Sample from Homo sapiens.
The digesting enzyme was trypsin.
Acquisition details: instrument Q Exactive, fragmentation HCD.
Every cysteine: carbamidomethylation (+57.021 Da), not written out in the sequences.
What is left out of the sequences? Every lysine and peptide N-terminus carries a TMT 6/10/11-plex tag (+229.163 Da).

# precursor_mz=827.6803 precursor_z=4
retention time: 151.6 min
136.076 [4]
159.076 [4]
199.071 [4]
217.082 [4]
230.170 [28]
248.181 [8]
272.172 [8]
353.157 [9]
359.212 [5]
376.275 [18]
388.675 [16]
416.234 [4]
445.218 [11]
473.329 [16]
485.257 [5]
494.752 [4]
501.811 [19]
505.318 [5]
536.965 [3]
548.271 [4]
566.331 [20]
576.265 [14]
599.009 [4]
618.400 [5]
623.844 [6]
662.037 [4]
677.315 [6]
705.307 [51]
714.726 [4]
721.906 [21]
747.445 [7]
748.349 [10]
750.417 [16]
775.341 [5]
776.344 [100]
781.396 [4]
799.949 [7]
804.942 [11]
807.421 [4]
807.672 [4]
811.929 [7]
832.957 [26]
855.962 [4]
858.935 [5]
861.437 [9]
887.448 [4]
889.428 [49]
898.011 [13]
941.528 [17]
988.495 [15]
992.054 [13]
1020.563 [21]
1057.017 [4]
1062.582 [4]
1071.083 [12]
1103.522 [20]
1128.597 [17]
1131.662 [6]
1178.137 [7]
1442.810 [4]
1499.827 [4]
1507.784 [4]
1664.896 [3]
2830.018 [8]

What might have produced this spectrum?
1) EGCEAIVDTGTSLM(+15.99)VGPVDEVRELQ(+0.98)K (very likely)

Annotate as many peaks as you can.
y1 (376.275) | y2 (505.318) | y3 (618.400) | y4 (747.445) | y6++ (501.811) | y7 (1131.662) | y7++ (566.331) | y8++ (623.844) | y10 (1442.810) | y10++ (721.906) | y11 (1499.827) | y11++ (750.417) | y12++ (799.949) | b1 (359.212) | b2 (416.234) | b3 (576.265) | b4 (705.307) | b5 (776.344) | b6 (889.428) | b7 (988.495) | b8 (1103.522) | a3 (548.271) | a4 (677.315) | a5 (748.349) | a6 (861.437) | int TG (159.076) | int DT-H2O (199.071) | int DT (217.082) | whole tag (230.170)